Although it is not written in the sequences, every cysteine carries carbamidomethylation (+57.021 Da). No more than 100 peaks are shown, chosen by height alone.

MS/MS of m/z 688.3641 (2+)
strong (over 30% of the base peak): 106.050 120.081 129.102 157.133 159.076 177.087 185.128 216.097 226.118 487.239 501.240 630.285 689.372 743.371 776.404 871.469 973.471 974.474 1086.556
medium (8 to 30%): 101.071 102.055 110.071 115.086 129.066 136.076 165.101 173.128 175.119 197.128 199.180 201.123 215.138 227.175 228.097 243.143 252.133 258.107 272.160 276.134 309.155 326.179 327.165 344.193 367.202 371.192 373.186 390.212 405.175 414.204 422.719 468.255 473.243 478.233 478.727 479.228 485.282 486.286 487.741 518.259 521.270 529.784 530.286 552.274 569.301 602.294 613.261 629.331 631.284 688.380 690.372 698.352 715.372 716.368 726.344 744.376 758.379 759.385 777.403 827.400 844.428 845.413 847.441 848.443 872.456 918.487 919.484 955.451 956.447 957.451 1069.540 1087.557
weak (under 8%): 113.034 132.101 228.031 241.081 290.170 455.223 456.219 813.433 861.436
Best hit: TNKPQFQEIIAS
Probability: 99%
Modified residues: none; Molecular formula: C61H98N16O20; Explained intensity: 48%; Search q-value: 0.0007; Protein: ATP synthase subunit alpha, chloroplastic (atpA, P56757); Residues: 467-478; Neutral mass: 1374.714 Da; Termini: one end was not made by the enzyme; Stretches of unproven order: T1-N2, P4-Q5
Identified fragments: 101.071: immonium Q, 102.055: immonium E, 106.050: y1, 120.081: immonium F, 159.076: y2-H2O, 177.087: y2, 216.097: b2, 272.160: y3-H2O, 290.170: y3, 326.179: b3-H2O, 327.165: b3-NH3, 344.193: b3, 371.192: int. QEI, 373.186: int. PQF, 405.175: int. FQE, 414.204: b7-NH3 2+, 422.719: b7 2+, 468.255: int. NKPQ, 478.233: b8-H2O 2+, 478.727: b8-NH3 2+, 479.228: b8-NH3 2+ 13C, 487.239: b8 2+, 487.741: b8 2+ 13C, 518.259: int. FQEI, 552.274: b5-NH3, 569.301: b5, 629.331: y11-NH3 2+, 630.285: int. PQFQE, 631.284: int. PQFQE 13C, 688.380: a6, 716.368: b6, 743.371: int. PQFQEI, 744.376: int. PQFQEI 13C, 827.400: b7-NH3, 844.428: b7, 956.447: b8-NH3, 957.451: b8-NH3 13C, 973.471: b8, 974.474: b8 13C, 1086.556: b9, 1087.557: b9 13C

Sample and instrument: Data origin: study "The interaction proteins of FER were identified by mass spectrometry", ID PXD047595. This one is from Arabidopsis thaliana. The sample: genotype: FER-GFP transgenic; treatment: FER-GFP pull-down. Digestion: trypsin. Instrument: Q Exactive Plus (fragmentation by HCD).